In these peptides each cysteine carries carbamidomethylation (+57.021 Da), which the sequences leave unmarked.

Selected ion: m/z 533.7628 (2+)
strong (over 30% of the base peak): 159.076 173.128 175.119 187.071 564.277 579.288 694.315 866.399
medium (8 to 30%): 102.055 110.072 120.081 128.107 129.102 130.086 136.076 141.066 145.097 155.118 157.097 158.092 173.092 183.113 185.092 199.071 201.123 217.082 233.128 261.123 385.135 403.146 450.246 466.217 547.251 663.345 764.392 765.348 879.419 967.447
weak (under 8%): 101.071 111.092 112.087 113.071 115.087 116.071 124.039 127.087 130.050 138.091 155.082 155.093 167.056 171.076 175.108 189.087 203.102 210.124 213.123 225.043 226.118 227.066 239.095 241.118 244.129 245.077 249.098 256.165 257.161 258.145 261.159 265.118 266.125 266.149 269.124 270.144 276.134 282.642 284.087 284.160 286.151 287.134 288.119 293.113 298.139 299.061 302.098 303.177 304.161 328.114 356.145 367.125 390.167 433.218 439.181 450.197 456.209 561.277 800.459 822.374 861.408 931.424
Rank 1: VTTADEFQR
Confidence in the match: secure, 99%
Modifications: none | Formula: C45H71N13O17 | Calculated mass: 1065.5091 Da | Intensity explained: 35% | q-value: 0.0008 | Specificity: one end was not made by the enzyme
Fragment matches: [(175.119, "y1"), (303.177, "y2"), (450.246, "y3"), (579.288, "y4"), (694.315, "y5"), (765.348, "y6"), (866.399, "y7"), (967.447, "y8"), (201.123, "b2"), (158.092, "y1-NH3"), (286.151, "y2-NH3"), (433.218, "y3-NH3"), (561.277, "y4-H2O"), (183.113, "b2-H2O"), (284.160, "b3-H2O"), (173.128, "a2"), (288.119, "internal-TAD"), (101.071, "imm. Q"), (102.055, "imm. E"), (112.087, "imm. R-NH3"), (120.081, "imm. F")]

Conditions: Source species: Synechococcus elongatus PCC 7942 = FACHB-805. Experimental condition: strain: PCC 7942; material: isolated thylakoid membranes; genotype: wild type; medium: BG11; treatment: growth light (40 µmol photons m-2 s-1); time: 14 days. The peptides result from digestion with trypsin. Acquisition instrument: Q Exactive.